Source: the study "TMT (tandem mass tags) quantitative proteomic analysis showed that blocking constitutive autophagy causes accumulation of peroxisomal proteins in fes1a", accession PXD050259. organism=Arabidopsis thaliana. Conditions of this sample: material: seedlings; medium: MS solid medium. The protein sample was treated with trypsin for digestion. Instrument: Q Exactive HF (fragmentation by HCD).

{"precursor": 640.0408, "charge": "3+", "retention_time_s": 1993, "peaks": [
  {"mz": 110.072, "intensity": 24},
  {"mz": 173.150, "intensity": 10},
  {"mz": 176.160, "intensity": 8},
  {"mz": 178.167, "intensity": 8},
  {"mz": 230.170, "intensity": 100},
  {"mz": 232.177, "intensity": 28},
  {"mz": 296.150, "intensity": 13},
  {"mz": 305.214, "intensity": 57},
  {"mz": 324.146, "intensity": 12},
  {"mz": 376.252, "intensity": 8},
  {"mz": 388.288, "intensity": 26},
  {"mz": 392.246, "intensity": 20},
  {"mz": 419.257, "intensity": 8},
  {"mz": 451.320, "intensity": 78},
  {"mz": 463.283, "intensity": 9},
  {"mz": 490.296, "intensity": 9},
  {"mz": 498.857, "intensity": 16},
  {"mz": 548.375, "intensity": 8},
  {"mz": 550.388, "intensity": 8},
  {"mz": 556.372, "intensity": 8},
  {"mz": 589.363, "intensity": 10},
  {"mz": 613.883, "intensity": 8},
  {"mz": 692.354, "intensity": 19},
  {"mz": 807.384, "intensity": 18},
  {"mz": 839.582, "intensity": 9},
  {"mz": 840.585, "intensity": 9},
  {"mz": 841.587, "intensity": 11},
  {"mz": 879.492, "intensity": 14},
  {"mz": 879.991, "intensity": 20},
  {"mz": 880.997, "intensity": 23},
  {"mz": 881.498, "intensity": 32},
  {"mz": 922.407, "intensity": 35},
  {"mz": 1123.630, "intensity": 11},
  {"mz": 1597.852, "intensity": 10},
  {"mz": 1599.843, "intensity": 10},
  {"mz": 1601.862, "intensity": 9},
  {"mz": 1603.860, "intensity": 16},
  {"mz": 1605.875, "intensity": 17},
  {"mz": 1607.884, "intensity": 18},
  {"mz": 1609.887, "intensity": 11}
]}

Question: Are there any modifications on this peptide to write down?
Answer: Affirmative: a TMTpro tag on the N-terminus, a TMTpro tag on K8 and a TMTpro tag on K9.

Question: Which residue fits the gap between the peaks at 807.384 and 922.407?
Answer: The separation is 115.023, consistent with aspartate (D) at residue mass 115.027.

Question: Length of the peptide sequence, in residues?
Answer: Length: 9 residues.

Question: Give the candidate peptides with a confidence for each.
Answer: (tmtpro)-SANDDDLK(tmtpro)K(tmtpro) (99%)

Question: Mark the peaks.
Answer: tag ion at 305.21; b1 at 392.25; y1 at 451.32; b2 at 463.28; y3 2+ at 498.86; y4 2+ at 556.37; y5 2+ at 613.88; b4 at 692.35; b5 at 807.38; b6 at 922.41

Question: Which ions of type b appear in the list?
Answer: b1, b2, b4, b5 and b6.

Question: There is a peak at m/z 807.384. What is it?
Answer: At m/z 807.384: b5, corresponding to the first 5 residues (SANDD), charge 1+.